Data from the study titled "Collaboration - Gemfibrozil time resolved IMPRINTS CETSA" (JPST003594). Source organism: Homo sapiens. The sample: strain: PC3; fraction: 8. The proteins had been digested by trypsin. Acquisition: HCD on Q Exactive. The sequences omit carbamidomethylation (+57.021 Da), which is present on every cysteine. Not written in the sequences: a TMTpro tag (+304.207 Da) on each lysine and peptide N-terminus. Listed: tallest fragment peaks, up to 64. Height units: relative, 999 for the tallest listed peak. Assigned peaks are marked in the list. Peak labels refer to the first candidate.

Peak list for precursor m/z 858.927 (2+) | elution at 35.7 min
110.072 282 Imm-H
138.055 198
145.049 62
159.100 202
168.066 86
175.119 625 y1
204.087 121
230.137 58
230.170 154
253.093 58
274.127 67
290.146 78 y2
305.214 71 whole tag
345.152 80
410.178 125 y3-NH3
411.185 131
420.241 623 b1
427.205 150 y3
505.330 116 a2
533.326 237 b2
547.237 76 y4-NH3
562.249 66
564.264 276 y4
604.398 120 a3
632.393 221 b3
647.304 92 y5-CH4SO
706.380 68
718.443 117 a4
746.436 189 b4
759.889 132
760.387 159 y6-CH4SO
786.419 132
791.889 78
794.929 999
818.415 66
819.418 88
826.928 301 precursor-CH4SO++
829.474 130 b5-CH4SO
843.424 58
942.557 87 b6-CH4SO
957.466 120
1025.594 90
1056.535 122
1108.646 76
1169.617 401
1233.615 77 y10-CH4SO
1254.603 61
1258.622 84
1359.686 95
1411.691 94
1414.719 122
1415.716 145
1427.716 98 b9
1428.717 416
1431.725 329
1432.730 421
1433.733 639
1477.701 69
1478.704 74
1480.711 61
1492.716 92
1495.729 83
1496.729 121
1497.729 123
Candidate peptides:
1. DIVNM[+15.9949]LM[+15.9949]HHDR - 99%
Elemental formula: C65[13C]7H118N20[15N]2O22S2
Calculated monoisotopic mass: 1715.8408 Da
Explained intensity: 39%
Bond coverage: 8 of 10
Order not fixed by the main ion series: M5-M7